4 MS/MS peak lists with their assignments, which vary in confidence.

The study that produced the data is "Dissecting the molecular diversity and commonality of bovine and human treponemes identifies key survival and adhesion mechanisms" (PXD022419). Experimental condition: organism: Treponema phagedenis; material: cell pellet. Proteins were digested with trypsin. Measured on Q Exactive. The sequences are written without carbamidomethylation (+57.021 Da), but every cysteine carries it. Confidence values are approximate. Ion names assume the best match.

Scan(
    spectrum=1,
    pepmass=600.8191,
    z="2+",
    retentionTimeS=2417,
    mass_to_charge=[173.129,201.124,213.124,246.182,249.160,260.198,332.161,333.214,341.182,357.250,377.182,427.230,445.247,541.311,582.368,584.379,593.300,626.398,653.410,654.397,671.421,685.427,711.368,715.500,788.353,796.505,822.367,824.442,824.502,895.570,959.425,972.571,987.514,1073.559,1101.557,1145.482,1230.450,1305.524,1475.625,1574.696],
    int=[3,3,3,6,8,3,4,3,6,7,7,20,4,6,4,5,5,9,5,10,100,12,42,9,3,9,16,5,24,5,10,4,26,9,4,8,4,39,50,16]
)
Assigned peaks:
y2 246.18
y7 711.37
y9 987.51
y10 1101.56
b3 377.18
Best match: VNYLGSGTYVK
ID confidence: confident
Other contenders: none
Monoisotopic mass: 1199.6186 Da | Bonds covered: 5 of 10 | Protein match: NAD(P)-dependent alcohol dehydrogenase (adh, A0A0B7H1Q9) | Neutral mass: 1199.624 Da | Peptide ends: one end was not made by the enzyme

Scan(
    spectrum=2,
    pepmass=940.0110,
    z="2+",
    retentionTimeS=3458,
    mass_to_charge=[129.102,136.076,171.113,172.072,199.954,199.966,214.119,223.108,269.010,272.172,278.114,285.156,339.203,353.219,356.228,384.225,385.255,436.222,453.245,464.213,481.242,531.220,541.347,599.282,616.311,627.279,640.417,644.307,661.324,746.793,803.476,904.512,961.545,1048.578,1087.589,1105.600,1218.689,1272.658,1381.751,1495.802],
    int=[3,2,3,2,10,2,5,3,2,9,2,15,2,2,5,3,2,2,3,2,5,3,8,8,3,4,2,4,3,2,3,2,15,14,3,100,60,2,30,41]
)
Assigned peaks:
y2 272.17
y3 385.26
y4 541.35
y5 640.42
y6 803.48
y7 904.51
y8 961.55
y9 1048.58
y10 1105.60
y11 1218.69
y12 1381.75
y13 1495.80
b2 171.11
b3 285.16
b4 384.23
b6 661.32
y10-H2O 1087.59
b5-NH3 481.24
b6-NH3 644.31
a4 356.23
internal GN 172.07
internal NV 214.12
internal NY 278.11
imm(Y) 136.08
Best match: IGNVNYLGSGTYVK[Formyl]IPR
ID confidence: fairly confident
Other contenders: none
Monoisotopic mass: 1877.9999 Da | Bonds covered: 14 of 16 | Protein match: NAD(P)-dependent alcohol dehydrogenase (adh, A0A0B7H1Q9) | Neutral mass: 1878.007 Da

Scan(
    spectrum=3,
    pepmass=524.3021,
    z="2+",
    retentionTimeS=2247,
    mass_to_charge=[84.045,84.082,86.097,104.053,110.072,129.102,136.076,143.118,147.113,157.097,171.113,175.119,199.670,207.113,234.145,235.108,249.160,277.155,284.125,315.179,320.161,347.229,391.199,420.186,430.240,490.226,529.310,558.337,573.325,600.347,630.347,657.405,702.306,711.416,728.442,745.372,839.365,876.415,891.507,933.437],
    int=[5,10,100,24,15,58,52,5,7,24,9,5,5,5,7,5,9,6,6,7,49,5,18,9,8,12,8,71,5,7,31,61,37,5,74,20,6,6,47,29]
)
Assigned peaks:
y1 147.11
y5 558.34
y6 657.41
y7 728.44
y8 891.51
b1 157.10
b2 320.16
b3 391.20
y7-NH3 711.42
a1 129.10
internal AV-CO 143.12
internal AV 171.11
internal YA-CO 207.11
internal YA 235.11
internal GTR 315.18
imm(K-NH3) 84.08
imm(L/I) 86.10
imm(Y) 136.08
Best match: [Carbamyl]-IYAVGTRPK
ID confidence: leaning
Other contenders: none
Neutral mass: 1046.590 Da

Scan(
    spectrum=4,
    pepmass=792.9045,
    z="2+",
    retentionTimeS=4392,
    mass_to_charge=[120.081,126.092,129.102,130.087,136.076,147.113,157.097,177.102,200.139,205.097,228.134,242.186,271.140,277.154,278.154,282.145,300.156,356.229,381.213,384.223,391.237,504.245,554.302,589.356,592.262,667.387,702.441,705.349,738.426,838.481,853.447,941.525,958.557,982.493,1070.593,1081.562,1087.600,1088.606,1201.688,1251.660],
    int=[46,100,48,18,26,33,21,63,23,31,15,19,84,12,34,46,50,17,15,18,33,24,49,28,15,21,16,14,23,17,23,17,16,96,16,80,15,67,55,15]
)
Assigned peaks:
y1 147.11
y2 278.15
y3 391.24
y4 554.30
y5 667.39
y6 738.43
y7 853.45
y8 982.49
y9 1081.56
y10 1251.66
b2 205.10
b4 504.25
y1-H2O 129.10
y1-NH3 130.09
a2 177.10
internal LY 277.15
internal EK[Acetyl]-H2O 282.15
internal EK[Acetyl] 300.16
imm(F) 120.08
imm(K(ac)-NH3) 126.09
imm(Y) 136.08
Best match: GFEK[Acetyl]VEDALYLMK
ID confidence: fairly confident
Other contenders: none
Monoisotopic mass: 1583.7905 Da | Bonds covered: 11 of 12 | Protein match: NAD(P)-dependent alcohol dehydrogenase (adh, A0A0B7H1Q9) | Neutral mass: 1583.794 Da